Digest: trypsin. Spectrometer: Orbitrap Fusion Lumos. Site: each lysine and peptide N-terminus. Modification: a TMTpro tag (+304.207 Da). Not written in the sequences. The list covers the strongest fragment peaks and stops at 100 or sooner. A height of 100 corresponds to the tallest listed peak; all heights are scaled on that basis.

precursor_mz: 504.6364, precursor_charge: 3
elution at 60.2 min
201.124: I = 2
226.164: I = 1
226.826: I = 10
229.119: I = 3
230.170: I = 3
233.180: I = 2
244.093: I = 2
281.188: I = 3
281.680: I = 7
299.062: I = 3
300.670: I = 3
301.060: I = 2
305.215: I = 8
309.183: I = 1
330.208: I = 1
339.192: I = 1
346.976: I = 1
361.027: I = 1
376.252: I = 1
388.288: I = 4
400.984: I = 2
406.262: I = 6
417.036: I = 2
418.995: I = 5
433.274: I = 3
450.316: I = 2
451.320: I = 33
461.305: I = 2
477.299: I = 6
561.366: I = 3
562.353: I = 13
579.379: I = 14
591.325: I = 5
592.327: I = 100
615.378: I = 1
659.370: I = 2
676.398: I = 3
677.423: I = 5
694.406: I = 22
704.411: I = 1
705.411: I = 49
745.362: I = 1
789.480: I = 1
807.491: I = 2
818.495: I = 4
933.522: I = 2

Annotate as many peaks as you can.
451.320 (y1), 226.164 (y1 2+), 579.379 (y2), 694.406 (y3), 807.491 (y4), 406.262 (b1), 477.299 (b2), 592.327 (b3), 705.411 (b4), 818.495 (b5), 933.522 (b6), 561.366 (y2-H2O), 562.353 (y2-NH3), 281.680 (y2-NH3 2+), 676.398 (y3-H2O), 339.192 (y3-NH3 2+), 789.480 (y4-H2O), 201.124 (internal-DI-CO), 229.119 (internal-DI), 244.093 (internal-DQ), 305.215 (intact tag)

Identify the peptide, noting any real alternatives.
TADILDQK
Assignment confidence: confident